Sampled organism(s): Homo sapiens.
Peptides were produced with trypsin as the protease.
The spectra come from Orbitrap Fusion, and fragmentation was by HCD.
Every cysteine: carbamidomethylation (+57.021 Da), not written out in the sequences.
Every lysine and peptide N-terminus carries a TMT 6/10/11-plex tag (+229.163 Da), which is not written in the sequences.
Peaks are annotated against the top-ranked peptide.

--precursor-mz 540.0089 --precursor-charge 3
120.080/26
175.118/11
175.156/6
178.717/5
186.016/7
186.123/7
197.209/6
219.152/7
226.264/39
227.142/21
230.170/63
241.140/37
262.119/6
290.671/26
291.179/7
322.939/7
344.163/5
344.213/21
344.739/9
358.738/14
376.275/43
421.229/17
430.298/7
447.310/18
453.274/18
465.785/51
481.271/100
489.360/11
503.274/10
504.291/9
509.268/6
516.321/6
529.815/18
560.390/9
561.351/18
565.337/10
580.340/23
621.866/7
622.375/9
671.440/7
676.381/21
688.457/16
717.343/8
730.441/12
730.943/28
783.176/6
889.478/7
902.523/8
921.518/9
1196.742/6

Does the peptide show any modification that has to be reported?
The answer is no.

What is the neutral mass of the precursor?
M = (m/z − 1.00728) × 3 = 1617.005 Da.

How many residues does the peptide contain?
8 amino acid residues.

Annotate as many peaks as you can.
y1 +K: 376.275
y2 +I: 489.360
y3 +A: 560.390
y4 +Q: 688.457
b2²⁺ +KE: 358.738
b4²⁺ +VD: 465.785
b5²⁺ +Q: 529.815
b6²⁺ +A: 565.337
b7²⁺ +I: 621.866
y4-NH3: 671.440
intact tag: 230.170

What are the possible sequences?
KEVDQAIK
Reliability: 0.98
Other possibilities: nothing close

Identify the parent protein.
Thioredoxin-like protein 4B (TXNL4B, Q9NX01), residues 12 to 19.

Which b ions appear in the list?
b2, b4, b5, b6 and b7.

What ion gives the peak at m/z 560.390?
m/z 560.390 is y3: the last 3 residues (AIK), charge 1+.